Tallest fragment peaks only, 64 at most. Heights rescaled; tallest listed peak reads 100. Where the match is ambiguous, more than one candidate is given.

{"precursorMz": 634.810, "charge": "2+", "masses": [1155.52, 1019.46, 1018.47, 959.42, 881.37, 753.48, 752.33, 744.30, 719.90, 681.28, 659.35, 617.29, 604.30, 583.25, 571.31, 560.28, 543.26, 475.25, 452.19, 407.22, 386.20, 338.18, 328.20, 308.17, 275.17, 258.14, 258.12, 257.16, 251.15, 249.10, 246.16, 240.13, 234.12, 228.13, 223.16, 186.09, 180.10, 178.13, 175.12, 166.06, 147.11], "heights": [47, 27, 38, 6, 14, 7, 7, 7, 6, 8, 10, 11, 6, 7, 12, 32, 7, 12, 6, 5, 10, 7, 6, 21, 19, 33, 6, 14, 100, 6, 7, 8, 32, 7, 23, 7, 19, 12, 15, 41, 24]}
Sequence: LHGLDEEAEQK - 99%
Modifications: none
Chemical formula: C53H85N15O21
Backbone bonds with an ion: 7 of 10
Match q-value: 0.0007
Protein: DNA replication licensing factor MCM4 (MCM4, P33991)
Protein positions: 429-439
Species: Homo sapiens
Precursor neutral mass: 1267.605 Da
Explained peaks: [(147.11, "y1"), (223.16, "a2"), (251.15, "b2"), (257.16, "y2-H2O"), (258.14, "y2-NH3"), (275.17, "y2"), (308.17, "b3"), (386.20, "y3-H2O"), (475.25, "y4"), (604.30, "y5"), (1018.47, "y9"), (1155.52, "y10")]

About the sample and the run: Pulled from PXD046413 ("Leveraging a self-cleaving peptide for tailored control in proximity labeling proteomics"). Sample from Homo sapiens. Peptides were generated by digestion with trypsin. Run on Q Exactive HF. Processing: isotope clusters collapsed and converted to charge 1; other peaks left as measured.